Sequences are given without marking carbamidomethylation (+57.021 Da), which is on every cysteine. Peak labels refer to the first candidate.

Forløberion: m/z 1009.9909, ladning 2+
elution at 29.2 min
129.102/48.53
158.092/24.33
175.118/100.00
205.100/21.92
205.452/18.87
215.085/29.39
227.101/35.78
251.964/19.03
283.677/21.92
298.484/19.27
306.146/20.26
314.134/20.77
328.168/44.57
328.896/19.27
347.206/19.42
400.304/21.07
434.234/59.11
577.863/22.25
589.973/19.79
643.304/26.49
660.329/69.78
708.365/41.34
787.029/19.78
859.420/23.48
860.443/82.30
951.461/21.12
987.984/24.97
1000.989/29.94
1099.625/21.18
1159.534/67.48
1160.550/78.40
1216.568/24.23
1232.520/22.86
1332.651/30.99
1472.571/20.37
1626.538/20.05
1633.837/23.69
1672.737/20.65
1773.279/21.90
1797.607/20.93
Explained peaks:
y1 +R: 175.118
y3 +TA: 347.206
y4 +S: 434.234
y6 +PE: 660.329
y8 +TV: 860.443
y11 +GQD: 1160.550
y13^2+ +VR: 708.365
b10: 1159.534
y1-NH3: 158.092
y6-NH3: 643.304
b2-H2O: 215.085
b3-H2O: 328.168
a2: 205.100
precursor-H2O^2+: 1000.989
PE internal: 227.101
PES internal: 314.134
Proposed peptides:
- MTLEEVRGQDTVPESTAR: 0.90
Molecular formula: C82H139N25O32S
Theoretical neutral mass: 2017.9739 Da
Mass error: -3.3 ppm
Matched intensity: 58%
Backbone bonds with an ion: 7 of 17
Neutral mass: 2017.967 Da
Residues whose order the peaks leave open: M1-E5, V6-R7, G8-D10, T11-V12, P13-E14, T16-A17

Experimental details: Experimental condition: run type: standard. The method of fragmentation was HCD. The peptides are synthetic standards.